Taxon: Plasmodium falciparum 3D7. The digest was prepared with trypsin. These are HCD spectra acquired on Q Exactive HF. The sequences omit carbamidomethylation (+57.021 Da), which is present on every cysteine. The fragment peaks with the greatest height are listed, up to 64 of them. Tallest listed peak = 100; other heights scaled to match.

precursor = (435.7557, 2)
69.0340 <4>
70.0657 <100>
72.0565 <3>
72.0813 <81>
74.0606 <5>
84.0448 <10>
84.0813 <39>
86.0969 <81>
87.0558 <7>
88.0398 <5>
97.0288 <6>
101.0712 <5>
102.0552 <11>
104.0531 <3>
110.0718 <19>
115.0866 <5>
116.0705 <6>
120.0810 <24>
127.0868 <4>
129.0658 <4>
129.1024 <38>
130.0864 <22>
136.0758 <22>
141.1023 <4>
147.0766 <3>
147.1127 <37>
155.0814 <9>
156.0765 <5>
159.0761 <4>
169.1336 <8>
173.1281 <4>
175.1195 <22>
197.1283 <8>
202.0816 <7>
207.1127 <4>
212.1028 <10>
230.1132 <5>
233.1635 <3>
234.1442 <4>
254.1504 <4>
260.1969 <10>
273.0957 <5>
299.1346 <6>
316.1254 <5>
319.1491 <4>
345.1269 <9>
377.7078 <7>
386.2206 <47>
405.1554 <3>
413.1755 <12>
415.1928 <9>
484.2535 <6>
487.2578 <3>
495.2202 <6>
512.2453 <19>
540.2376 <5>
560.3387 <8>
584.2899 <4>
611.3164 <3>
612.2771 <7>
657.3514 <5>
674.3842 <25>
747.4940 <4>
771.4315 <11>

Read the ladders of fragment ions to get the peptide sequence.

With a charge of 2+, the precursor at m/z 435.7557 amounts to 869.497 Da as a neutral molecule.

The y series is read from the C-terminus and starts from water plus a proton (19.018):
y1 147.1127: +128.0949 = K
y2 260.1969: +113.0842 = L/I
y(n) 560.3387: +300.1418 = possibly H + Y, or N + W
y(n) 674.3842: +114.0455 = N
y(n) 771.4315: +97.0473 = P
Between the last y ion and the whole peptide (MH+): 99.07 = V

b ladder as read from the N-terminus, with a proton (1.007) as the base:
b2 197.1283: +196.1210 = possibly P + V
b(n) 512.2453: +315.1170 = possibly E + W
b(n) 611.3164: +99.0711 = V
MH+ less water exceeds the last b ion by 241.18, corresponding to possibly K + L/I

Between the cleavages of b 512.2453 and y 560.3387, by the precursor mass: 201.07 = possibly N + S

Partial sequence: VPN(201.07 Da)VLK. I and L are not distinguished.

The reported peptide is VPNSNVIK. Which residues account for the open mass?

Gap 201.07 -> SN (201.075)
Total: 869.497 Da calculated, 869.497 Da from the precursor.

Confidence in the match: 0.98
What each peak is: {"imm. P": 70.0657, "imm. V": 72.0813, "imm. K-NH3": 84.0813, "imm. L/I": 86.0969, "imm. N": 87.0558, "y1-H2O": 129.1024, "y1-NH3": 130.0864, "y1": 147.1127, "a2": 169.1336, "b2": 197.1283, "int. NS": 202.0816, "int. PN": 212.1028, "y2": 260.1969, "int. PNS": 299.1346, "int. NSN": 316.1254, "y7-NH3^2": 377.7078, "y7^2": 386.2206, "int. PNSN": 413.1755, "int. NSNV": 415.1928, "a5": 484.2535, "b5-NH3": 495.2202, "b5": 512.2453, "y5": 560.3387, "b6": 611.3164, "y6-NH3": 657.3514, "y6": 674.3842, "y7": 771.4315}